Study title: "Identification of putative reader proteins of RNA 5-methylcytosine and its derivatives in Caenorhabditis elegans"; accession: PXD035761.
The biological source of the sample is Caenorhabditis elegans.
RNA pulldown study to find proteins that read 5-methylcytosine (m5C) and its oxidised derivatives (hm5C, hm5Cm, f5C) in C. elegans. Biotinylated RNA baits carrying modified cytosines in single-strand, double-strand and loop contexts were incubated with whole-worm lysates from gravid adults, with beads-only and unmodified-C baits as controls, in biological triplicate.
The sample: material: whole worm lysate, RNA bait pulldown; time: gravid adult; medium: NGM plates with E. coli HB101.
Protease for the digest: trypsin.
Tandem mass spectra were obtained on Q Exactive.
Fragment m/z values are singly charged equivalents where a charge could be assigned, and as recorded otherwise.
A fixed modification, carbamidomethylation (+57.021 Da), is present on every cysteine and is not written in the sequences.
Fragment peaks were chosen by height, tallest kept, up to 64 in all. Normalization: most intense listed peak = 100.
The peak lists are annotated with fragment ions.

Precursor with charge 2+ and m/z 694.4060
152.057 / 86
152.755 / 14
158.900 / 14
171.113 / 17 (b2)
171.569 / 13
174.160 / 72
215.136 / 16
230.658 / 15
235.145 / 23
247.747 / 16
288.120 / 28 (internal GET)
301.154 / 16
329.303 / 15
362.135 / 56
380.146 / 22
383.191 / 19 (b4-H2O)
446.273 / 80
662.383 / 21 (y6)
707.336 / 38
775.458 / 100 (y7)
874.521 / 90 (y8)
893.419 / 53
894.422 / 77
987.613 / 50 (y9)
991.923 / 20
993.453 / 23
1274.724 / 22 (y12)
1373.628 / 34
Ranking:
* IGETLVLDSTVIK: very high
Molecular formula: C62H110N14O21 | Calculated monoisotopic mass: 1386.7970 Da | Error: +0.3 ppm | Matched intensity: 33% | Cleavages seen: 6 of 12 | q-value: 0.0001 | Protein: Acyl-coenzyme A thioesterase 13 (C25H3.3, Q18187) | Protein positions: 99-111 | Species: Caenorhabditis elegans | Precursor neutral mass: 1386.797 Da